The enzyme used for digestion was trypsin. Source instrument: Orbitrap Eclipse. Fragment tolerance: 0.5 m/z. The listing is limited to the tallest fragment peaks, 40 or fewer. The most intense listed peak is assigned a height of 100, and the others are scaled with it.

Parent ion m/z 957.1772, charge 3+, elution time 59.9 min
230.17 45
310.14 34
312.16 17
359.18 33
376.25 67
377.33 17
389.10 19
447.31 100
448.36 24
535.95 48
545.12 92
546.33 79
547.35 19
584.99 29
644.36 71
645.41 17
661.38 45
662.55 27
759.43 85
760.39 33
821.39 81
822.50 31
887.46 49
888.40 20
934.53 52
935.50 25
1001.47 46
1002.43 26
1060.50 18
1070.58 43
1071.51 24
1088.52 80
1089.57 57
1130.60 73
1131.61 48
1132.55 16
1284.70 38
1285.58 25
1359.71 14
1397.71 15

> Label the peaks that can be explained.
376.25 -> y1 +K[+229.1629] | 447.31 -> y2 +A | 546.33 -> y3 +V | 661.38 -> y4 +D | 821.39 -> y5 +C[+57.0215] | 934.53 -> y6 +L | 1130.60 -> y8 +PV | 1359.71 -> y10 +ND | 359.18 -> b1 +[+229.1629]-E | 644.36 -> b3 +WV | 759.43 -> b4 +D | 887.46 -> b5 +Q | 1001.47 -> b6 +N | 1088.52 -> b7 +S | 1284.70 -> b9 +PV | 1397.71 -> b10 +L | 1060.50 -> a7 | 377.33 -> y1 iso1 | 448.36 -> y2 iso1 | 547.35 -> y3 iso1 | 645.41 -> b3 iso1 | 760.39 -> b4 iso1 | 822.50 -> y5 iso1 | 888.40 -> b5 iso1 | 935.50 -> y6 iso1 | 1002.43 -> b6 iso1 | 1089.57 -> b7 iso1 | 1131.61 -> y8 iso1 | 1285.58 -> b9 iso1

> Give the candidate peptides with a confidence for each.
[+229.1629]-EWVDQNSPVLLNDPVLC[+57.0215]DVAK[+229.1629]
Probability: 99%

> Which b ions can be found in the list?
b1, b3, b4, b5, b6, b7, b9 and b10.